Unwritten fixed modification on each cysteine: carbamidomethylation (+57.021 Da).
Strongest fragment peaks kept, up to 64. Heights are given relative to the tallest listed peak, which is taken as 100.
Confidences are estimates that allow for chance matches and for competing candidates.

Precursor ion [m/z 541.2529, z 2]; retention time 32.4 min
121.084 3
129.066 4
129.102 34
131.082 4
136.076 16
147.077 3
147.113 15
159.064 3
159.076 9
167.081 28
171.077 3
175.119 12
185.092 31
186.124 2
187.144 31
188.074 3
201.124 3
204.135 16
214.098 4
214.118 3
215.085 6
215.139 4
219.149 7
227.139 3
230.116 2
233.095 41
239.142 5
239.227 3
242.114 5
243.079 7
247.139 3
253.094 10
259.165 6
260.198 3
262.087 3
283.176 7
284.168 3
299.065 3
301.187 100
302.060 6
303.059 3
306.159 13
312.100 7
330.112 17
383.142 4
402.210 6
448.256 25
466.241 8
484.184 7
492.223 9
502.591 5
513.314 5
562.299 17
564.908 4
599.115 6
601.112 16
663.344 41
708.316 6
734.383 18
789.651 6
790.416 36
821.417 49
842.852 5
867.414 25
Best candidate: EMSATNFPGK, probability 99%
Modifications: none | Calculated mass: 1080.4910 Da | Intensity explained: 52% | Bond coverage: 8 of 9 | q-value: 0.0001 | Protein: RNA-binding protein, putative (PF3D7_0823200, Q8IB66) | Stretches of unproven order: E1-M2
Assigned peaks: y1-H2O at 129.102 | int. SA-CO at 131.082 | y1 at 147.113 | int. SA at 159.076 | y2-H2O at 186.124 | y2 at 204.135 | a2 at 233.095 | b2-H2O at 243.079 | y3-H2O at 283.176 | y3 at 301.187 | b3-H2O at 330.112 | y8-H2O++ at 402.210 | y4 at 448.256 | y5 at 562.299 | y6 at 663.344 | y7 at 734.383 | y8 at 821.417

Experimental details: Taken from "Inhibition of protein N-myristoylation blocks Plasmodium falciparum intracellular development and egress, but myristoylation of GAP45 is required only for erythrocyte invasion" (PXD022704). The specimen is from Plasmodium falciparum 3D7. Experimental condition: strain: 3D7; material: schizont-stage parasites (saponin-lysed infected erythrocytes); treatment: vehicle (DMSO); time: 11 hours labelling, 34 to 45 hours post-invasion; medium: RPMI 1640 with Albumax II; extract: YnMyr-labelled proteins, neutravidin enriched. Enzyme used for proteolysis: trypsin. Spectra were acquired on Q Exactive.